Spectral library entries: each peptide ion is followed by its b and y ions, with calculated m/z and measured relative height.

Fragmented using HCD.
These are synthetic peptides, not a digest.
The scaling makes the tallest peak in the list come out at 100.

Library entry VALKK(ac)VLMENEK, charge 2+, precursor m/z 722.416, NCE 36
m/z:147.113; i:56.0; label:y(1) / m/z:171.113; i:81.0; label:b(2) / m/z:276.155; i:30.0; label:y(2) / m/z:284.197; i:30.0; label:b(3) / m/z:390.198; i:53.0; label:y(3) / m/z:412.292; i:19.0; label:b(4) / m/z:519.241; i:38.0; label:y(4) / m/z:580.821; i:43.0; label:y(9)^2 /
m/z:582.397; i:44.0; label:b(5) / m/z:637.363; i:12.0; label:y(10)^2 / m/z:650.281; i:64.0; label:y(5) / m/z:681.466; i:27.0; label:b(6) / m/z:763.365; i:75.0; label:y(6) / m/z:794.550; i:8.0; label:b(7) / m/z:862.434; i:88.0; label:y(7) / m/z:1032.539; i:100.0; label:y(8) /
m/z:1160.634; i:43.0; label:y(9)

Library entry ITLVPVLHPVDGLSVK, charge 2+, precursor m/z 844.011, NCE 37
m/z:147.113; i:19.4; label:y(1) / m/z:215.139; i:45.8; label:b(2) / m/z:246.181; i:6.9; label:y(2) / m/z:328.223; i:13.9; label:b(3) / m/z:333.213; i:9.7; label:y(3) / m/z:427.292; i:4.2; label:b(4) / m/z:476.267; i:5.6; label:y(9)^2 / m/z:503.319; i:19.4; label:y(5) /
m/z:524.344; i:2.8; label:b(5) / m/z:618.346; i:9.7; label:y(6) / m/z:630.869; i:12.5; label:y(12)^2 / m/z:717.414; i:5.6; label:y(7) / m/z:814.467; i:100.0; label:y(8) / m/z:873.556; i:2.8; label:b(8) / m/z:951.526; i:19.4; label:y(9) / m/z:1064.610; i:9.7; label:y(10) /
m/z:1163.678; i:4.2; label:y(11) / m/z:1260.731; i:51.4; label:y(12)

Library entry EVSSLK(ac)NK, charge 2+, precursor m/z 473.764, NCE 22
m/z:147.113; i:7.0; label:y(1) / m/z:229.118; i:24.0; label:b(2) / m/z:261.156; i:21.0; label:y(2) / m/z:316.150; i:2.0; label:b(3) / m/z:316.192; i:5.0; label:y(5)^2 / m/z:359.708; i:51.0; label:y(6)^2 / m/z:409.243; i:1.0; label:y(7)^2 / m/z:431.261; i:48.0; label:y(3) /
m/z:544.345; i:26.0; label:y(4) / m/z:631.377; i:33.0; label:y(5) / m/z:718.409; i:100.0; label:y(6)

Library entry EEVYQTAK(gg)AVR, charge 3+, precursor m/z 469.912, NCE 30
m/z:175.119; i:29.0; label:y(1) / m/z:259.092; i:20.0; label:b(2) / m/z:274.187; i:21.0; label:y(2) / m/z:294.185; i:21.0; label:y(4)^2 / m/z:329.703; i:22.0; label:y(5)^2 / m/z:345.224; i:66.0; label:y(3) / m/z:358.161; i:7.0; label:b(3) / m/z:380.227; i:24.0; label:y(6)^2 /
m/z:444.257; i:11.0; label:y(7)^2 / m/z:521.224; i:2.0; label:b(4) / m/z:525.788; i:30.0; label:y(8)^2 / m/z:575.322; i:5.0; label:y(9)^2 / m/z:587.362; i:51.0; label:y(4) / m/z:649.283; i:1.0; label:b(5) / m/z:658.399; i:44.0; label:y(5) / m/z:759.447; i:100.0; label:y(6) /
m/z:887.506; i:25.0; label:y(7) / m/z:1050.569; i:4.0; label:y(8)

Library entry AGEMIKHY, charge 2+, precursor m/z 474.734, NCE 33
m/z:129.066; i:38.0; label:b(2) / m/z:182.081; i:24.0; label:y(1) / m/z:258.108; i:39.0; label:b(3) / m/z:280.663; i:1.0; label:y(4)^2 / m/z:319.140; i:100.0; label:y(2) / m/z:346.183; i:16.0; label:y(5)^2 / m/z:384.197; i:3.0; label:b(7)^2 / m/z:389.149; i:11.0; label:b(4) /
m/z:410.705; i:8.0; label:y(6)^2 / m/z:439.215; i:51.0; label:y(7)^2 / m/z:447.235; i:32.0; label:y(3) / m/z:502.233; i:4.0; label:b(5) / m/z:560.319; i:26.0; label:y(4) / m/z:691.360; i:36.0; label:y(5) / m/z:767.387; i:2.0; label:b(7) / m/z:820.402; i:8.0; label:y(6) /
m/z:877.424; i:14.0; label:y(7)

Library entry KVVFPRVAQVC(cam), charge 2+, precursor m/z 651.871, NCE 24
m/z:179.048; i:57.5; label:y(1) / m/z:228.171; i:37.9; label:b(2) / m/z:278.117; i:29.9; label:y(2) / m/z:327.239; i:29.9; label:b(3) / m/z:406.175; i:5.7; label:y(3) / m/z:474.307; i:28.7; label:b(4) / m/z:477.213; i:2.3; label:y(4) / m/z:488.755; i:2.3; label:y(8)^2 /
m/z:513.316; i:19.5; label:b(9)^2 / m/z:538.289; i:1.1; label:y(9)^2 / m/z:562.851; i:95.4; label:b(10)^2 / m/z:587.824; i:4.6; label:y(10)^2 / m/z:727.461; i:2.3; label:b(6) / m/z:732.382; i:2.3; label:y(6) / m/z:826.530; i:3.4; label:b(7) / m/z:829.435; i:65.5; label:y(7) /
m/z:897.567; i:11.5; label:b(8) / m/z:976.503; i:52.9; label:y(8) / m/z:1025.625; i:18.4; label:b(9) / m/z:1075.572; i:100.0; label:y(9) / m/z:1124.694; i:23.0; label:b(10) / m/z:1174.640; i:36.8; label:y(10)

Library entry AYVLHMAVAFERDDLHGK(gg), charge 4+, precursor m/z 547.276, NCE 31
m/z:235.108; i:64.0; label:b(2) / m/z:261.156; i:26.0; label:y(1) / m/z:284.664; i:4.0; label:y(4)^2 / m/z:318.177; i:20.0; label:y(2) / m/z:334.176; i:28.0; label:b(3) / m/z:447.260; i:4.0; label:b(4) / m/z:455.236; i:8.0; label:y(3) / m/z:477.741; i:4.0; label:y(7)^2 /
m/z:552.289; i:6.0; label:b(10)^2 / m/z:568.320; i:7.0; label:y(4) / m/z:580.614; i:100.0; label:y(14)^3 / m/z:584.319; i:11.0; label:b(5) / m/z:615.797; i:9.0; label:y(9)^2 / m/z:618.309; i:29.0; label:y(15)^3 / m/z:651.315; i:74.0; label:y(10)^2 / m/z:700.849; i:12.0; label:y(11)^2 /
m/z:705.686; i:38.0; label:y(17)^3 / m/z:715.360; i:7.0; label:b(6) / m/z:736.368; i:29.0; label:y(12)^2 / m/z:786.397; i:9.0; label:b(7) / m/z:801.888; i:55.0; label:y(13)^2 / m/z:809.888; i:27.0; label:b(14)^2 / m/z:866.430; i:6.0; label:b(15)^2 / m/z:870.418; i:43.0; label:y(14)^2 /
m/z:885.465; i:4.0; label:b(8) / m/z:926.960; i:6.0; label:y(15)^2